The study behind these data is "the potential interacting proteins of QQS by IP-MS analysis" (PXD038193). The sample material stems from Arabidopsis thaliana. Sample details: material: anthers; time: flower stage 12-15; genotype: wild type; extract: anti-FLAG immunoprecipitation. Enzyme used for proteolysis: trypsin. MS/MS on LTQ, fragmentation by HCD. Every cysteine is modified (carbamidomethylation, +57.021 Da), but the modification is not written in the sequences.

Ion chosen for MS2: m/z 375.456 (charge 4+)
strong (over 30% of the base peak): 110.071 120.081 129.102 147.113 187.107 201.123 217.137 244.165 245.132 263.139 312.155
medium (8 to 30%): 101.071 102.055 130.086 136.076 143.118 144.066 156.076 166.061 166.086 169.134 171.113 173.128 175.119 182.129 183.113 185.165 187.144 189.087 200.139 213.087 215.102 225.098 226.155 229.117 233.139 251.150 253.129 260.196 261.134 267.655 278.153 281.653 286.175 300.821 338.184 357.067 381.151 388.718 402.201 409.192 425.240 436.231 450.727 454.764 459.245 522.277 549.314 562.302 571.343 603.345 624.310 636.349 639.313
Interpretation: PDVLHLTVNEHPK
Confidence: confident
Modified residues: none | Bond coverage: 8 of 12 | Measured neutral mass: 1497.795 Da | Residues the ladder does not order: P1-D2, L6-T7, N9-H11
Explained peaks:
ion	m/z
imm. H	110.07
y1	147.11
y1-H2O	129.10
y2	244.17
b3	312.16
y1-NH3	130.09
b2	213.09
y5	624.31
b5^2	281.65
imm. E	102.06
b5	562.30
b7^2	388.72
int(NEH)	381.15
b4	425.24
y2-H2O	226.16